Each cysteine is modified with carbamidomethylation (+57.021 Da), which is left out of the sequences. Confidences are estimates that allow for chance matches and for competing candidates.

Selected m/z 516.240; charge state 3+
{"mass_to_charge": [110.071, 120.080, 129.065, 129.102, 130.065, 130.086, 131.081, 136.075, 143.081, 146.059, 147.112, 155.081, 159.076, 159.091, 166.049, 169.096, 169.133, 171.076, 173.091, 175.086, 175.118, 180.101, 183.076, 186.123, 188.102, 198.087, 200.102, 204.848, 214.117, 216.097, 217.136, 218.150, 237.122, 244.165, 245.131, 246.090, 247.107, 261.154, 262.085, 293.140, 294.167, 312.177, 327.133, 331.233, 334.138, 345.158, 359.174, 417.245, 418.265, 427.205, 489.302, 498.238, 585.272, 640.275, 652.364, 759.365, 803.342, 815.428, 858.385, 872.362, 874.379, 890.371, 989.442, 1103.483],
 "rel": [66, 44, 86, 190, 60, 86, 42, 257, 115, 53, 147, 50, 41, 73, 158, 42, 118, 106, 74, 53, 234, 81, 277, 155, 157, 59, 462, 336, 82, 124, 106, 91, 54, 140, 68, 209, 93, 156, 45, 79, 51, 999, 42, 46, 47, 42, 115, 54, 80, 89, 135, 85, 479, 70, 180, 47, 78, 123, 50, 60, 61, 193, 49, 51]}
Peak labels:
175.12: y1
312.18: y2
427.21: y3
498.24: y4
585.27: y5
293.14: y5^2+
803.34: y6
890.37: y7
989.44: y8
1103.48: y9
200.10: b2
294.17: y2-18
872.36: y7-18
183.08: b2-17
131.08: int. SA-28
159.08: int. SA
186.12: int. NV-28
214.12: int. NV
217.14: int. IM-28
245.13: int. IM
246.09: int. MN
345.16: int. MNV
359.17: int. IMN
110.07: imm H
159.09: imm W
Candidates, best first:
  AQIMNVSW[+31.9898]SADHR, 0.90
Molecular formula: C64H99N21O22S; Matched intensity: 52%; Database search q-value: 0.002; Protein match: Lipoamide acyltransferase component of branched-chain alpha-keto acid dehydrogenase complex, mitochondrial (Dbt, P53395); Residues: 441-453; Species: Mus musculus; Precursor neutral mass: 1545.698 Da; Residues whose order the peaks leave open: A1-Q2, I3-M4

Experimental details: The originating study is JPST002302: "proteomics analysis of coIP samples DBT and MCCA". The sample is from Mus musculus. Digest: trypsin. The instrument was Q Exactive, and the fragmentation method was HCD.